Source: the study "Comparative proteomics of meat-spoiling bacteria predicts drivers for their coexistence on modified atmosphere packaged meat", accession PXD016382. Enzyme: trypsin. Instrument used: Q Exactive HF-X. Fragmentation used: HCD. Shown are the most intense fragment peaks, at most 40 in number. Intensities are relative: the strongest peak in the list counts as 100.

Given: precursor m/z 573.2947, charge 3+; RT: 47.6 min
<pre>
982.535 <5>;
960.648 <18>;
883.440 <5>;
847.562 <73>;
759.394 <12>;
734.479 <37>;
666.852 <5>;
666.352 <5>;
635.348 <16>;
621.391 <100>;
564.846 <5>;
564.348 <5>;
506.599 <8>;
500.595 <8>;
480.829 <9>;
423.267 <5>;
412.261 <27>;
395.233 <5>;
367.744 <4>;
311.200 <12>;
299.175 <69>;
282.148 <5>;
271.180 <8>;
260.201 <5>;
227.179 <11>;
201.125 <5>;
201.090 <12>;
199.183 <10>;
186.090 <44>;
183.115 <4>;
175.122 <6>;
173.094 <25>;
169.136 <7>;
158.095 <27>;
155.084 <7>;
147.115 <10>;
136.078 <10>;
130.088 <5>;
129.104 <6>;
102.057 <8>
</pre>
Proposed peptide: AEPVDSHTFVPDYLK
Match confidence: probable, 90%
Other candidates: none in contention
PTMs: none
Elemental formula: C79H116N18O25
Monoisotopic mass: 1716.8359 Da
Explained intensity: 20%
Backbone bonds with an ion: 6 of 14
Protein: tRNA (Adenosine(37)-N6)-threonylcarbamoyltransferase complex dimerization subunit type 1 TsaB (tsaB, A0AAW9K3N9)
Residues: 204-218
Protein's organism: Carnobacterium maltaromaticum
Peak annotations:
ion	m/z
Imm-E	102.057
y1-H2O	129.104
y1-NH3	130.088
Imm-Y	136.078
y1	147.115
a2	173.094
b2	201.090
y2	260.201
y3	423.267
y13³⁺	506.599
y5	635.348
y13²⁺	759.394
y8	982.535